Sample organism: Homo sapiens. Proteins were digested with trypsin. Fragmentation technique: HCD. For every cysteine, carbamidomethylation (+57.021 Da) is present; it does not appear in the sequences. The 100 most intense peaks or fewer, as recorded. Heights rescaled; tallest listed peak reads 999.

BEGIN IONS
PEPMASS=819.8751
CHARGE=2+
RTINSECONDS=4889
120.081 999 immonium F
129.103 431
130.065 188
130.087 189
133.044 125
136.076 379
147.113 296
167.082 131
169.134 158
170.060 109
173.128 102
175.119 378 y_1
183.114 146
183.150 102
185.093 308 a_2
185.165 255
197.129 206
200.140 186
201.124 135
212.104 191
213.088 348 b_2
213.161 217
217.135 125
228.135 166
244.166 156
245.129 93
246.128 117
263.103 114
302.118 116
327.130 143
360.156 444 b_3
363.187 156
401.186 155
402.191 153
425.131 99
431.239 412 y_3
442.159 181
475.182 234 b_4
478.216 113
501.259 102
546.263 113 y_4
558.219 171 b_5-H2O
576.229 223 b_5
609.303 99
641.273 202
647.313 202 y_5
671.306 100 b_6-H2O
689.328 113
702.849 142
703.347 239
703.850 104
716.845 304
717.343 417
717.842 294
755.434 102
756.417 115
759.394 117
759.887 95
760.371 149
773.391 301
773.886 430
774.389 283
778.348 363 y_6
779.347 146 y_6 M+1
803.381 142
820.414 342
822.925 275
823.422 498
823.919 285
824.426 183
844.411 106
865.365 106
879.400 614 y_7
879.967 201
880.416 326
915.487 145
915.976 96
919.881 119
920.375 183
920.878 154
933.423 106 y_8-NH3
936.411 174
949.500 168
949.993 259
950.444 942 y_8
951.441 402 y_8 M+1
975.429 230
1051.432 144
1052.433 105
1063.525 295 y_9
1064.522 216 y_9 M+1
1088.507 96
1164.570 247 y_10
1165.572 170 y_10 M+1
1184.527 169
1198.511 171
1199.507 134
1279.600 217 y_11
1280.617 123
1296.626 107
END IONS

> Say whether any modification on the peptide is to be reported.
No modifications to list.

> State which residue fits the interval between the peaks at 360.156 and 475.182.
The spacing of 115.026 matches aspartate (D), whose residue mass is 115.027.

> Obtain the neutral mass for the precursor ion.
1637.736 Da = 2 × (m/z − 1.00728).

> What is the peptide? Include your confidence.
1) DPFDTLATMTDQQR [firm]

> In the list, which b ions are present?
b2, b3, b4 and b5.

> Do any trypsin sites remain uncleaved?
None present.